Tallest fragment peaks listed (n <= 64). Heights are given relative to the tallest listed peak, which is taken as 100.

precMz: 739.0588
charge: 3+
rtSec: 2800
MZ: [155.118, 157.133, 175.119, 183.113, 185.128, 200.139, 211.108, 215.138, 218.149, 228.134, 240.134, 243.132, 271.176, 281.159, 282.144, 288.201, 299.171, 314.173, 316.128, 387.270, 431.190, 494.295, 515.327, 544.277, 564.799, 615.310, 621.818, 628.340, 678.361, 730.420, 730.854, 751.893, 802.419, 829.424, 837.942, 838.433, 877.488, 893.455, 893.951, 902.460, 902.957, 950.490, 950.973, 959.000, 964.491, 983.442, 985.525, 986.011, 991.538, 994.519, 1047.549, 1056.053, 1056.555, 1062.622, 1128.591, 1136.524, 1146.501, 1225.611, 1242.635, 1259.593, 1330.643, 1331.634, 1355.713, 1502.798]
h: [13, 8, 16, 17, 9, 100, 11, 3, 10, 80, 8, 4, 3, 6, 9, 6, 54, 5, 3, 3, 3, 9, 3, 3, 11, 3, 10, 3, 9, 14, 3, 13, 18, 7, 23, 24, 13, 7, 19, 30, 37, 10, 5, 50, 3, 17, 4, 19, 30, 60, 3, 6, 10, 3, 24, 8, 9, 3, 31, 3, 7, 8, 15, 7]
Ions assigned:
175.119  y1
288.201  y2
387.270  y3
515.327  y4
730.420  y6
877.488  y7
991.538  y8
1128.591  y9
564.799  y9(2+)
1242.635  y10
621.818  y10(2+)
1355.713  y11
678.361  y11(2+)
1502.798  y12
751.893  y12(2+)
802.419  y13(2+)
837.942  y14(2+)
902.460  y15(2+)
959.000  y16(2+)
994.519  y17(2+)
228.134  b2
299.171  b3
964.491  b17(2+)
1225.611  y10-NH3
829.424  y14-NH3(2+)
893.455  y15-H2O(2+)
893.951  y15-NH3(2+)
950.490  y16-NH3(2+)
985.525  y17-H2O(2+)
986.011  y17-NH3(2+)
211.108  b2-NH3
281.159  b3-H2O
282.144  b3-NH3
200.139  a2
271.176  a3
157.133  internal-LA-CO
185.128  internal-LA
215.138  internal-LE-CO
243.132  internal-LE
314.173  internal-ALE
902.957  y15(2+) 13C
Candidate peptides:
#1 NLALEATFINHNFSQQVLR 0.99
Mods: none
Molecular formula: C99H155N29O29
Monoisotopic mass: 2214.1546 Da
Precursor mass error: +0.0 ppm
Share of listed intensity explained: 81%
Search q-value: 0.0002

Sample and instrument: The sample: material: salivary glands (mature females); extract: soluble protein, trypsin digest. The protein sample was treated with trypsin for digestion. Instrument = Q Exactive Plus.